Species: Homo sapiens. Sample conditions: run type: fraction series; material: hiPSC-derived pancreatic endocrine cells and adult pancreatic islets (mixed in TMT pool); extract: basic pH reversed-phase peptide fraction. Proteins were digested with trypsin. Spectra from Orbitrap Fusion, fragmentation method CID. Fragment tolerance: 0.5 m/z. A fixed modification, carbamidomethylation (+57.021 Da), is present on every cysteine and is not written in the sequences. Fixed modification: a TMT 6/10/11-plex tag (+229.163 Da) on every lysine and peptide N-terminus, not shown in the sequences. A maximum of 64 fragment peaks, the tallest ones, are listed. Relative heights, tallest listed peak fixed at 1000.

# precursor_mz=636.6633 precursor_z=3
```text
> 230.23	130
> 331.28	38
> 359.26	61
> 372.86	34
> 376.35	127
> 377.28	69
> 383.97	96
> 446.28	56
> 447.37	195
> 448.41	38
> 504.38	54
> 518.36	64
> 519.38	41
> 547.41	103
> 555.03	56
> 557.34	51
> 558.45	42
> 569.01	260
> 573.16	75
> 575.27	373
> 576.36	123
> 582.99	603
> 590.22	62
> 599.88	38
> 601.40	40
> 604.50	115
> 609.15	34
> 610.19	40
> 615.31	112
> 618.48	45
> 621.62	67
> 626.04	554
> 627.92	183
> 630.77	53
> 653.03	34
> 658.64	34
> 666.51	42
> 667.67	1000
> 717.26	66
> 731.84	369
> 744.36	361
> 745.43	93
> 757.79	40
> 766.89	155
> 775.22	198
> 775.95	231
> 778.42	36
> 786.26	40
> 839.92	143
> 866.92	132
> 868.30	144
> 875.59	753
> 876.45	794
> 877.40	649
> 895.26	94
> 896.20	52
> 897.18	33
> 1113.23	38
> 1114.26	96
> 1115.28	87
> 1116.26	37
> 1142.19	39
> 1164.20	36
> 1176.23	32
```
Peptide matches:
#1 ESEPQAAAEPAEAK plus a sodium ion in place of a proton (+21.982 Da), site not determined: fairly confident
Labelled peaks:
ion	m/z
y(1)	376.35
y(2)	447.37
y(5)	744.36
y(5)++	372.86
y(6)	895.26
y(9)++	555.03
y(11)++	667.67
y(13)++	775.22
b(2)	446.28
b(3)	575.27
b(9)++	582.99
b(3)-H2O	557.34
a(1)	331.28
a(3)	547.41
y(5) iso1	745.43
y(6) iso1	896.20